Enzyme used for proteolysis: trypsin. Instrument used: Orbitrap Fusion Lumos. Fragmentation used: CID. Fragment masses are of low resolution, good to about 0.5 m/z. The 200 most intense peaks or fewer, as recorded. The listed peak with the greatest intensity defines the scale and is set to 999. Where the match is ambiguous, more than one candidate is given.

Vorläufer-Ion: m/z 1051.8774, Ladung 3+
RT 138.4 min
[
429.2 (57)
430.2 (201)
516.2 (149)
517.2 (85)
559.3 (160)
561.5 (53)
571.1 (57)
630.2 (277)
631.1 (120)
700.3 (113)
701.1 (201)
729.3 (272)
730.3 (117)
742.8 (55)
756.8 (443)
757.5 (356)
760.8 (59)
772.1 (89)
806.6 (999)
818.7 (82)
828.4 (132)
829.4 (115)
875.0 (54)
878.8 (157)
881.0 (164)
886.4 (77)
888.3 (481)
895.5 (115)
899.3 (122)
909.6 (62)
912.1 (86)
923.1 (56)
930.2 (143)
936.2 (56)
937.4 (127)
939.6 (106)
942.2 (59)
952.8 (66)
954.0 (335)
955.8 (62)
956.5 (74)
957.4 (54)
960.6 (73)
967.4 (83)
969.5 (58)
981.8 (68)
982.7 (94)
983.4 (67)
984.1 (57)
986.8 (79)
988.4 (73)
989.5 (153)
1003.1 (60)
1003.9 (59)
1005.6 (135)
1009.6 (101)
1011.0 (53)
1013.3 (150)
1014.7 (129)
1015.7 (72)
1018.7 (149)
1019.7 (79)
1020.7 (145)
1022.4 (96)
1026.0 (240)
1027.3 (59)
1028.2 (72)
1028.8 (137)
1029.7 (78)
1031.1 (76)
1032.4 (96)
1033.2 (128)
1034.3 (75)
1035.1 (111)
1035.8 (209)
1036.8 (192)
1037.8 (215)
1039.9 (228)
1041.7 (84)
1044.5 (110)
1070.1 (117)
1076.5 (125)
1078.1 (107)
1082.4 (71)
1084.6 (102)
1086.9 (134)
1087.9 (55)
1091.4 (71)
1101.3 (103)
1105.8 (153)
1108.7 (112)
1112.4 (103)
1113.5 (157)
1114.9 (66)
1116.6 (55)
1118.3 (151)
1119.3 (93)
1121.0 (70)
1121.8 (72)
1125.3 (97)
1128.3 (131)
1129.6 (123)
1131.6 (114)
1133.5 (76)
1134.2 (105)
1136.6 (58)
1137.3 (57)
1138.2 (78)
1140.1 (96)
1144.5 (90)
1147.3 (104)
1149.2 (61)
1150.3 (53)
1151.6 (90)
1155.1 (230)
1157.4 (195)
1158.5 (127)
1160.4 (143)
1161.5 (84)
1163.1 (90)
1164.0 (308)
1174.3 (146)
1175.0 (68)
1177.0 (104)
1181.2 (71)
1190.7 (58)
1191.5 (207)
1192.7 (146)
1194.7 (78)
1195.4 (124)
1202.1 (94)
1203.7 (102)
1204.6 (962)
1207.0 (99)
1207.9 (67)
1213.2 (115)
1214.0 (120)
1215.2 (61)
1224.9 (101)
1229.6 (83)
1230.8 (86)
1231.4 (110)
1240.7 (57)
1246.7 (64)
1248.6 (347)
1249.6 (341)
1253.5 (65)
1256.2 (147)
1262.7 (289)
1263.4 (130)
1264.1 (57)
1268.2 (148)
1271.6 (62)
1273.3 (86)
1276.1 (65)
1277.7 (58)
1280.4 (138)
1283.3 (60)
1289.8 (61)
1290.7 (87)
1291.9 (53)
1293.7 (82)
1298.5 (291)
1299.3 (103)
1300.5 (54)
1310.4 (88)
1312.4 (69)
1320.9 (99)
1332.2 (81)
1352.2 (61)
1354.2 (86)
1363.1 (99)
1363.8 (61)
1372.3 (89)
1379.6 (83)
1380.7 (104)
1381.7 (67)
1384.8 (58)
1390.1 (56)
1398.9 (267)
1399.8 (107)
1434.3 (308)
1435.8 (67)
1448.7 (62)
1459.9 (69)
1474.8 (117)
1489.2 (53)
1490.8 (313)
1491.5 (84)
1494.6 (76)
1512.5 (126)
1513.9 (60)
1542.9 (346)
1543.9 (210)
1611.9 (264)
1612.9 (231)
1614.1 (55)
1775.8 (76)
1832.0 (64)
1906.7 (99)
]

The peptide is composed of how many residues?
27 residues in total.

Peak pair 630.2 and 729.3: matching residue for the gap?
Peak-to-peak difference 99.1; matches valine (V), residue mass 99.1.

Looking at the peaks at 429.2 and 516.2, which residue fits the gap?
The gap equals 87.0 and corresponds to serine (S), which has a residue mass of 87.0.

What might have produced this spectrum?
[TMT6plex]-QASPSQESINQLVYMGFDTVVAEAALR
Confidence in the match: 0.98

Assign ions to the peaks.
429.2 is b2, 430.2 is y4, 516.2 is b3, 559.3 is y5, 630.2 is y6, 631.1 is y6 M+1, 700.3 is b5, 729.3 is y7, 730.3 is y7 M+1, 756.8 is b12++, 772.1 is y14++, 806.6 is b13++, 828.4 is y8 or b6, 888.3 is b14++, 1044.5 is y10 or b8, 1157.4 is b9, 1158.5 is b9 M+1, 1164.0 is y21++ or b19++, 1191.5 is y11, 1192.7 is y11 M+1, 1213.2 is b20++, 1248.6 is y12, 1249.6 is y12 M+1, 1271.6 is b10, 1363.1 is y25++ or b23++, 1379.6 is y13, 1398.9 is y26++, 1542.9 is y14, 1543.9 is y14 M+1, 1611.9 is b13, 1612.9 is b13 M+1

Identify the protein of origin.
NEDD8 ultimate buster 1 (Nub1, P54729), residues 486 to 512.

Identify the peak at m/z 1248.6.
The peak at m/z 1248.6 is assigned to y12, which represents the last 12 residues (GFDTVVAEAALR), charge 1+.

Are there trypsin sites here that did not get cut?
Missed sites: 0.

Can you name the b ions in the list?
b2, b3, b5, b9, b10, b12, b13, b14 and b20.